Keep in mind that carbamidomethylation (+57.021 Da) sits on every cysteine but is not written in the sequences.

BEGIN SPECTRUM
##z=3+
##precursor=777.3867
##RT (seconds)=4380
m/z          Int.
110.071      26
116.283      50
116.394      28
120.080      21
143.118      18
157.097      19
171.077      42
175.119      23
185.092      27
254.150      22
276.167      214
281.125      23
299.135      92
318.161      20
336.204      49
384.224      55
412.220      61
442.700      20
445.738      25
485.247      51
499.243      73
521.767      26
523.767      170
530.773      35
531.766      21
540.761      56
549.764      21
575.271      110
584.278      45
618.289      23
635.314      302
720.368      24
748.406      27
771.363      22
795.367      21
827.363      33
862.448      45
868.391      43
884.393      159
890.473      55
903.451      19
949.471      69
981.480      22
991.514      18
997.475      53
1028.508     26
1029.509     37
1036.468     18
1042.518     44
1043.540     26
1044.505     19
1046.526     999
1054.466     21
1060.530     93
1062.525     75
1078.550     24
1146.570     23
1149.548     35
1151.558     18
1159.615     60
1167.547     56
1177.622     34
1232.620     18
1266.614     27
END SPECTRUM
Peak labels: 175.119 y1+ +R; 276.167 y2+ +T; 635.314 y5+ +PFD; 318.161 y5++; 748.406 y6+ +I; 862.448 y7+ +N; 949.471 y8+ +S; 1046.526 y9+ +P; 523.767 y9++; 1232.620 y11+ +SV; 827.363 b7+; 884.393 b8+ +G; 442.700 b8++; 997.475 b9+ +L; 499.243 b9++; 549.764 b10++ +T; 618.289 y5-NH3+; 1028.508 y9-H2O+; 1029.509 y9-NH3+; 540.761 b10-H2O++; 1167.547 b11-H2O+; 584.278 b11-H2O++; 1266.614 b12-H2O+; 157.097 internal PS-CO; 185.092 internal PS; 281.125 internal PSN-H2O; 299.135 internal PSN; 412.220 internal PSNI; 110.071 imm(H); 120.080 imm(F)
Best candidate: VVH[Oxidation]CSDLGLTSVPSNIPFDTR (0.35); alternatively other (0.65)

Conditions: The biological source of the sample is Rattus norvegicus. Sample conditions: material: decellularized polycaprolactone fiber reinforced biotube. Proteolysis: trypsin. Note that the data were acquired on Orbitrap Fusion with HCD fragmentation.